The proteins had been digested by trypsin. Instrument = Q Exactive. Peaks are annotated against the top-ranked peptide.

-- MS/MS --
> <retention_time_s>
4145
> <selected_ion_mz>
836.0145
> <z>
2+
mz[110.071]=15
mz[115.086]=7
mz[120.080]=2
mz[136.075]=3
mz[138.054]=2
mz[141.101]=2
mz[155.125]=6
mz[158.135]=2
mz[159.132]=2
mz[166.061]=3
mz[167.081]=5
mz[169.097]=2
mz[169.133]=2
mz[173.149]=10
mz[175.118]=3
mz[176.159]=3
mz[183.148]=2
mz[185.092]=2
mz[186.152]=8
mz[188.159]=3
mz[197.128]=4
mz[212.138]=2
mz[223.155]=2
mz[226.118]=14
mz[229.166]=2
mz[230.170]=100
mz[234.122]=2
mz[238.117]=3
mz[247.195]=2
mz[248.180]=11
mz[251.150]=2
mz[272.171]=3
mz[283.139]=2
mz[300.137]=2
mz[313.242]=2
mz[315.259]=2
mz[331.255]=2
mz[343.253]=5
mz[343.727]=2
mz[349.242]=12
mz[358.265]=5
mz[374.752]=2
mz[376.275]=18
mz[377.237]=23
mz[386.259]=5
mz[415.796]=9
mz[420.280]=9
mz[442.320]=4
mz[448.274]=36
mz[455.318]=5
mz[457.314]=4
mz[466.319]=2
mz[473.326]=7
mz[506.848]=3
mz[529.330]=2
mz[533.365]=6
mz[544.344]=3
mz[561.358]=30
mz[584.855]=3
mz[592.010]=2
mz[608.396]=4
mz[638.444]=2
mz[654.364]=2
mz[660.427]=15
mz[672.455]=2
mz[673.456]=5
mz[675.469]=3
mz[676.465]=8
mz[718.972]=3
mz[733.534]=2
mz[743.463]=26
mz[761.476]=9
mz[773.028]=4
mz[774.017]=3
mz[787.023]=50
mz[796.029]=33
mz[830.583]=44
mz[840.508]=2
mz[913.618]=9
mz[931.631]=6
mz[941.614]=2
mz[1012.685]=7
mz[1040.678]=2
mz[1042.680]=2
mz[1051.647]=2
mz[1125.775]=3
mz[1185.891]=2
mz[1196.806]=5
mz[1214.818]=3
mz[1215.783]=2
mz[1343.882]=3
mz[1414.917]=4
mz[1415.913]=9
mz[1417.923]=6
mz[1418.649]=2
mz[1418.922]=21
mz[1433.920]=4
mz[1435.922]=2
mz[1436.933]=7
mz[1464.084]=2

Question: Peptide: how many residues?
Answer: The peptide is 8 residues long.

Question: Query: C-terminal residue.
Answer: Lysine, K.

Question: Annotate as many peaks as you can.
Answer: {"376.28": "y1 +K(tmt)", "733.53": "y2 +K(tmt)", "830.58": "y3 +P", "377.24": "b1 +(tmt)-F", "448.27": "b2 +A", "561.36": "b3 +L", "660.43": "b4 +V", "358.27": "y1-H2O", "913.62": "y4-H3PO4", "457.31": "y4-H3PO4²⁺", "1012.69": "y5-H3PO4", "506.85": "y5-H3PO4²⁺", "1125.78": "y6-H3PO4", "1196.81": "y7-H3PO4", "743.46": "b5-H3PO4", "840.51": "b6-H3PO4", "349.24": "a1", "420.28": "a2", "533.37": "a3", "787.02": "precursor-H3PO4²⁺", "455.32": "internal-PK(tmt)", "120.08": "immonium F", "230.17": "tag ion"}

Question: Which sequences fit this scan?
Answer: (tmt)-FALVT(ph)PK(tmt)K(tmt)
Certainty: very high, 99%

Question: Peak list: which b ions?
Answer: b1, b2, b3 and b4.

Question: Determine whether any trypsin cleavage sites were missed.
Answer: 1, on the C-terminal side of K7.

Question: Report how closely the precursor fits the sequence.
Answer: The theoretical value, m/z 836.0143, yields a relative error of +0.2 ppm.

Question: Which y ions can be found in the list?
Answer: y1, y2 and y3.